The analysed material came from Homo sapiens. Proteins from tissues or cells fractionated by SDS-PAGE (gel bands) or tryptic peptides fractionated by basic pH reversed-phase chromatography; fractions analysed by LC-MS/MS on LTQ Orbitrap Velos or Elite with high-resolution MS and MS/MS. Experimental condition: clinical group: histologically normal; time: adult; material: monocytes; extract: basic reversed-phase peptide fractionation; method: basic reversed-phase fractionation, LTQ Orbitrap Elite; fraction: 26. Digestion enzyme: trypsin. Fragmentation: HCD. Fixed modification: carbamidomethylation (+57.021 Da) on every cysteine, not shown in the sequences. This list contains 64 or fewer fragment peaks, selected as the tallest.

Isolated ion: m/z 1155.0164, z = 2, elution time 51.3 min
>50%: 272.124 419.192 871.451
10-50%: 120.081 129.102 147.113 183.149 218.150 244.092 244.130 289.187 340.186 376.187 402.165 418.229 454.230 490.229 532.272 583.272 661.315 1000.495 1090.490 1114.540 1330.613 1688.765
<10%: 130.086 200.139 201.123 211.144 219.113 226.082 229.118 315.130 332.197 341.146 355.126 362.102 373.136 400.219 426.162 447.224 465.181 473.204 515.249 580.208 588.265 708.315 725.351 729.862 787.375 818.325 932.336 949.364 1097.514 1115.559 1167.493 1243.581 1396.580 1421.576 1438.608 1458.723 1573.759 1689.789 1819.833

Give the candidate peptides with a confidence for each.
(+43.01)-DIFAMDDKSENEPIENEAAK
Conf.: 99%
Not ruled out: n/a

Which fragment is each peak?
Imm-F at 120.08; y1-H2O+ at 129.10; y1-NH3+ at 130.09; y1+ at 147.11; int PI-CO at 183.15; y2-H2O+ at 200.14; y2-NH3+ at 201.12; int PI at 211.14; y2+ at 218.15; int FA at 219.11; int EN-H2O at 226.08; int EN at 244.09; a2+ at 244.13; b2+ at 272.12; y3+ at 289.19; int NEA at 315.13; int IFA at 332.20; int EPI at 340.19; int NEP at 341.15; int ENE-H2O at 355.13; int MDD at 362.10; int ENE at 373.14; y4-H2O+ at 400.22; y4+ at 418.23; b3+ at 419.19; int NEPI at 454.23; int FAMD at 465.18; b4+ at 490.23; y5-NH3+ at 515.25; y5+ at 532.27; int PIENE at 583.27; y6+ at 661.32; y13++ at 729.86; y14++ at 787.38; y8+ at 871.45; y9+ at 1000.50; y10-NH3+ at 1097.51; y10+ at 1114.54; y11+ at 1243.58; y12+ at 1330.61; y15+ at 1688.77

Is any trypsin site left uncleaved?
After K8; 1 in total.

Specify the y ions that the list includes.
y1, y2, y3, y4, y5, y6, y8, y9, y10, y11, y12, y13, y14 and y15.

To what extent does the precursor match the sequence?
The theoretical value, m/z 1155.0155, yields a relative error of +0.7 ppm.